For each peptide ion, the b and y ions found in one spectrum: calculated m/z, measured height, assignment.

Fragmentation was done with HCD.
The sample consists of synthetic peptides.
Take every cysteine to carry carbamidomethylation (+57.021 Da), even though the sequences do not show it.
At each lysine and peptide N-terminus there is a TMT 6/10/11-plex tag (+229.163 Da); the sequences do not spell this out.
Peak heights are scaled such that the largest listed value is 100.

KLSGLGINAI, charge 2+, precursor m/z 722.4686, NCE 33
203.139 3 = y2
317.182 4 = y3
479.328 10 = b5^2+
507.839 40 = b6^2+
564.381 38 = b7^2+
587.428 4 = b1
621.403 100 = b8^2+
656.921 59 = b9^2+
700.512 2 = b2
787.544 2 = b3
844.566 2 = b4
957.650 4 = b5
1014.671 6 = b6
1127.755 6 = b7
1241.798 1 = b8

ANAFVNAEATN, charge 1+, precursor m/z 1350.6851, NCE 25
301.207 8 = b1
415.250 15 = b2
486.287 28 = b3
619.268 2 = y6
633.356 63 = b4
718.337 3 = y7
732.424 100 = b5
846.467 53 = b6
865.405 1 = y8
917.504 57 = b7
936.442 1 = y9
1046.547 86 = b8
1050.485 2 = y10
1117.584 64 = b9
1218.632 55 = b10

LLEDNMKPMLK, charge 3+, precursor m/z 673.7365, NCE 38
343.254 70 = b1
376.276 100 = y1
456.338 36 = b2
489.360 7 = y2
537.859 84 = y5^2+
585.381 29 = b3
603.379 19 = y6^2+
660.401 52 = y7^2+
700.408 76 = b4
717.914 18 = y8^2+
782.436 18 = y9^2+
814.451 70 = b5
822.467 12 = b10^2+
838.978 32 = y10^2+
945.491 37 = b6
1074.711 33 = y5

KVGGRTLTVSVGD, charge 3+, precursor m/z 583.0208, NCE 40
134.045 64 = y1
191.066 78 = y2
290.135 8 = y3
294.218 11 = b1^2+
343.752 3 = b2^2+
372.263 2 = b3^2+
377.167 1 = y4
400.773 1 = b4^2+
478.824 8 = b5^2+
529.348 8 = b6^2+
585.890 10 = b7^2+
587.428 6 = b1
636.414 55 = b8^2+
685.948 44 = b9^2+
729.464 100 = b10^2+
778.998 5 = b11^2+
807.509 3 = b12^2+
1061.559 4 = y11
1160.627 4 = y12

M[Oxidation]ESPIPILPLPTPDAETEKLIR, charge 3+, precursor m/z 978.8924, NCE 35
175.119 7 = y1
377.206 4 = b1
379.776 3 = y4^2+
401.287 2 = y3
494.821 4 = y6^2+
506.248 5 = b2
593.280 16 = b3
594.861 24 = y8^2+
690.333 2 = b4
700.901 39 = y10^2+
751.425 6 = y11^2+
758.545 6 = y4
799.951 76 = y12^2+
803.417 100 = b5
856.493 7 = y13^2+
887.588 1 = y5
900.470 2 = b6
905.020 25 = y14^2+
961.562 7 = y15^2+
988.635 6 = y6
1013.554 32 = b7
1066.630 5 = y17^2+
1117.678 3 = y7
1126.638 26 = b8
1171.698 2 = y19^2+
1188.715 20 = y8
1303.742 4 = y9
1336.775 4 = b10
1400.795 31 = y10
1501.842 7 = y11
1598.895 49 = y12
1711.979 4 = y13
1809.032 20 = y14

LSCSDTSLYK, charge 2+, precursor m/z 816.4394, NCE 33
343.254 91 = b1
376.276 97 = y1
430.286 37 = b2
539.339 65 = y2
590.317 20 = b3
652.423 24 = y3
677.349 10 = b4
739.455 26 = y4
792.376 100 = b5
840.503 76 = y5
893.424 17 = b6
955.530 12 = y6
980.456 31 = b7
1042.562 18 = y7
1093.540 29 = b8
1202.592 13 = y8
1256.603 18 = b9
1289.625 37 = y9

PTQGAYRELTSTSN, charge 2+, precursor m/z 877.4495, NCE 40
133.061 25 = y1
220.093 31 = y2
321.140 6 = y3
327.223 6 = b1
428.271 38 = b2
502.280 37 = b7^2+
556.329 36 = b3
566.801 18 = b8^2+
613.351 39 = b4
623.343 6 = b9^2+
673.867 8 = b10^2+
684.388 100 = b5
717.383 10 = b11^2+
767.907 8 = b12^2+
811.423 15 = b13^2+
847.451 46 = b6
1070.511 4 = y9
1198.570 6 = y11
1427.676 5 = y13